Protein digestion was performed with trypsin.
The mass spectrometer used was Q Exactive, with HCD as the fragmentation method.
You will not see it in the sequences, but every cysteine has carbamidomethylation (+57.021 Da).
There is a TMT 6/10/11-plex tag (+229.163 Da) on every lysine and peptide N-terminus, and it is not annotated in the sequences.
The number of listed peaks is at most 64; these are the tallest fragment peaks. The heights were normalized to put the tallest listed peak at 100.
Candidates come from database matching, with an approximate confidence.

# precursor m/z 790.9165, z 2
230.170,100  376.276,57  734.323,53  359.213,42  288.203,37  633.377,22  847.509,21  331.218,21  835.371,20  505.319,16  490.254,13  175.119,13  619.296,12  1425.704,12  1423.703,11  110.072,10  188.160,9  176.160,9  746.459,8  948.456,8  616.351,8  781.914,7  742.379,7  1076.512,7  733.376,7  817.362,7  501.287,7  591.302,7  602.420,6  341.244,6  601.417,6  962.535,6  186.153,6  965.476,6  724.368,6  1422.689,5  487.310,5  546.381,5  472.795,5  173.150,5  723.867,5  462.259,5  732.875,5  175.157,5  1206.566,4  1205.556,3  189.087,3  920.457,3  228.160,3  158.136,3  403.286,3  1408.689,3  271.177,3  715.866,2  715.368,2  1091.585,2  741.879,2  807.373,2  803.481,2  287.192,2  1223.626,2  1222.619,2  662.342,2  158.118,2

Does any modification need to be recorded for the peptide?
No, none to report.

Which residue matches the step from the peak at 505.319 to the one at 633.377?
Taking the difference yields 128.058, in agreement with glutamine (Q), residue mass 128.059.

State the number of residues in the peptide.
Number of residues: 9.

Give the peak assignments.
376.276 is y1 | 505.319 is y2 | 633.377 is y3 | 746.459 is y4 | 847.509 is y5 | 962.535 is y6 | 1091.585 is y7 | 1222.619 is y8 | 359.213 is b1 | 490.254 is b2 | 619.296 is b3 | 734.323 is b4 | 835.371 is b5 | 948.456 is b6 | 1076.512 is b7 | 1205.556 is b8 | 487.310 is y2-H2O | 616.351 is y3-NH3 | 817.362 is b5-H2O | 331.218 is a1 | 462.259 is a2 | 591.302 is a3 | 807.373 is a5 | 920.457 is a6 | 781.914 is precursor-H2O 2+ | 230.170 is intact tag | 1223.626 is y8 isotope

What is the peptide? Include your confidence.
- EMEDTIQEK	99%